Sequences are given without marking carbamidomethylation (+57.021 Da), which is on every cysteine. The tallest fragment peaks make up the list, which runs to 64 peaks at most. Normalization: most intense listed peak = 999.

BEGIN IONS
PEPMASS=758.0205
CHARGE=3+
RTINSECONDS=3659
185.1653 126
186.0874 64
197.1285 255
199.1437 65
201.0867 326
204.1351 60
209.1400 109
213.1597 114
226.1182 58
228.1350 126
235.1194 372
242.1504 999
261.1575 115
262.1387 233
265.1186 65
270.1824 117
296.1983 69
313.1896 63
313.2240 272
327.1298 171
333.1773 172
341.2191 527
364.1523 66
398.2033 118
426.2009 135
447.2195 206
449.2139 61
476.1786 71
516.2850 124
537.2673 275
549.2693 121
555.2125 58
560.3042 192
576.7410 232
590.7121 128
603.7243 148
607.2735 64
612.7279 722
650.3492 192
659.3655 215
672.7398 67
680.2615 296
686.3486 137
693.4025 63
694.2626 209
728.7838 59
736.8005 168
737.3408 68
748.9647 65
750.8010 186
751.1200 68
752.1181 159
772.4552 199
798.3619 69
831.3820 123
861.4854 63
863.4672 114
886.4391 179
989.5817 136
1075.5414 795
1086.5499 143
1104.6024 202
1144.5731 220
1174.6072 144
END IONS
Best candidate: AEYTPHVDTGDYIIVLNADK + a calcium ion in place of two protons (+37.947 Da) (site open)
Match probability: 90%
Peak assignments: 262.1387 -> y2, 333.1773 -> y3, 447.2195 -> y4, 560.3042 -> y5, 659.3655 -> y6, 772.4552 -> y7, 201.0867 -> b2, 364.1523 -> b3, 476.1786 -> b8++, 555.2125 -> b10++, 612.7279 -> b11++, 694.2626 -> b12++, 750.8010 -> b13++, 603.7243 -> b11-H2O++

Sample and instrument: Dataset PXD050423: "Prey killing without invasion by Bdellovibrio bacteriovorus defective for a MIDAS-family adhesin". Recorded for this sample: organism: Escherichia coli prey with Bdellovibrio bacteriovorus predator; strain: B. bacteriovorus HD100 Δbd0875 on E. coli S17-1; material: empty bdelloplasts enriched by Percoll gradient; genotype: predator deletion of bd0875 (MIDAS adhesin). The protease used was trypsin. MS/MS on Q Exactive, fragmentation by HCD.